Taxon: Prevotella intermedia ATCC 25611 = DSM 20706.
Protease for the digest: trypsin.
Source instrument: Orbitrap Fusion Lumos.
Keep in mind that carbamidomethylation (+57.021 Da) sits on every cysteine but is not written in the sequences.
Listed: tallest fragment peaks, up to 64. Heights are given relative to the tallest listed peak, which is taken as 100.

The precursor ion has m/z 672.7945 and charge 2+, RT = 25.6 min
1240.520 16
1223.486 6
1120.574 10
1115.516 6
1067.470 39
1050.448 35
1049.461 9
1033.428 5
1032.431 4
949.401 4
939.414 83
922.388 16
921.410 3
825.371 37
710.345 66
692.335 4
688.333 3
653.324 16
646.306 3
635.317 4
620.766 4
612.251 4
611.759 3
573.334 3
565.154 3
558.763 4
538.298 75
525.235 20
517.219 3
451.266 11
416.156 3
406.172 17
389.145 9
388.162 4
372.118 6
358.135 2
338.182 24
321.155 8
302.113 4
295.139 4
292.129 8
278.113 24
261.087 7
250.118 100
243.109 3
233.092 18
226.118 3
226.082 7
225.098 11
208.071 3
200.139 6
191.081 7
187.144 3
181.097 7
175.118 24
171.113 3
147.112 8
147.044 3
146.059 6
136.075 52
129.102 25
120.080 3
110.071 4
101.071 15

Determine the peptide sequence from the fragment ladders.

Precursor at m/z 672.7945 and 2+, hence neutral mass 1343.574 Da.

Series: y; read from: C-terminus; start: water plus a proton (19.018):
y1 175.118: +156.100 = R
y2 338.182: +163.064 = Y
y3 451.266: +113.084 = L/I
y4 538.298: +87.032 = S
y5 653.324: +115.026 = D
y6 710.345: +57.021 = G
y7 825.371: +115.026 = D
y8 939.414: +114.043 = N
y9 1067.470: +128.056 = Q
What remains between the final y ion and the whole peptide (MH+)? 277.11 = a gap consistent with N + Y

b ladder, starting at 1.007 for a proton, read from the N-terminus:
b2 278.113: +277.106 = a gap consistent with N + Y
b3 406.172: +128.059 = Q

So far the sequence reads [277.106 Da]QNDGDSLYR, with masses in place of the unread parts. Any L could be I.

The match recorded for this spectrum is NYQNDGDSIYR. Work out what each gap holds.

The gap of 277.106 is NY, calculated 277.106.
The peptide's calculated mass is 1343.574 Da.

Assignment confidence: high
Ions assigned:
- Q immonium, 101.07
- Y immonium, 136.08
- y(1)+, 175.12
- int(QN), 243.11
- a(2)+, 250.12
- b(2)-NH3+, 261.09
- b(2)+, 278.11
- int(YQ), 292.13
- y(2)-NH3+, 321.16
- y(2)+, 338.18
- int(QND), 358.14
- b(3)-H2O+, 388.16
- b(3)-NH3+, 389.15
- b(3)+, 406.17
- y(3)+, 451.27
- y(9)-H2O++, 525.24
- y(4)+, 538.30
- y(5)-H2O+, 635.32
- y(5)+, 653.32
- y(6)-H2O+, 692.34
- y(6)+, 710.35
- y(7)+, 825.37
- y(8)-H2O+, 921.41
- y(8)-NH3+, 922.39
- y(8)+, 939.41
- y(9)-H2O+, 1049.46
- y(9)-NH3+, 1050.45
- y(9)+, 1067.47